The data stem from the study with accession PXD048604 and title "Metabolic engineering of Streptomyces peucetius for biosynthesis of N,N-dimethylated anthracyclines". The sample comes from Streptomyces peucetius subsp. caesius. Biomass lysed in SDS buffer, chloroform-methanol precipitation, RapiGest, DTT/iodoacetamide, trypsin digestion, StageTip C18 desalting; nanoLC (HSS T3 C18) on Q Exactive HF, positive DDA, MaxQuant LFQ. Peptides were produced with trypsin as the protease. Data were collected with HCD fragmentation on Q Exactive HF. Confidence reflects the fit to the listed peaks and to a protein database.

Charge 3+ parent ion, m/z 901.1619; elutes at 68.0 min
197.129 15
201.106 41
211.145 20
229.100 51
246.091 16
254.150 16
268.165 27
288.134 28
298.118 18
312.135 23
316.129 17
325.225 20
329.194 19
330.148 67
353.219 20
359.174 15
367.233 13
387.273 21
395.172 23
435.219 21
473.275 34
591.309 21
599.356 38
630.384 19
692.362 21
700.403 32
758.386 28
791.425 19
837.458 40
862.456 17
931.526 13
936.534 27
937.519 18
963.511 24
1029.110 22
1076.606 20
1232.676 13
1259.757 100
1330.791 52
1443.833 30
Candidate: EWPMTPVGVNFLAPLLVHTPDVIR - fairly confident
Formula: C127H197N31O32S
Monoisotopic mass: 2700.4462 Da
Mass error: +6.5 ppm
Bond coverage: 9 of 23
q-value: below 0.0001
Protein: PrgI family protein (OGH68_17170, A0ABY6I874)
Position in protein: 374-397
Protein's organism: Streptomyces peucetius
Neutral mass: 2700.464 Da
Residues whose order the peaks leave open: E1-W2, P3-T5, P6-L12, P14-L16, P20-D21, V22-R24
Interpreted peaks:
- internal-PV, 197.129
- internal-PM-CO, 201.106
- internal-PL, 211.145
- internal-PM, 229.100
- internal-PVG, 254.150
- a2, 288.134
- b2-H2O, 298.118
- b2, 316.129
- internal-PMT, 330.148
- internal-PVGV, 353.219
- y3, 387.273
- b3-H2O, 395.172
- y5, 599.356
- y11++, 630.384
- y6, 700.403
- y7, 837.458
- y8, 936.534
- y19++, 1029.110
- y11, 1259.757
- y12, 1330.791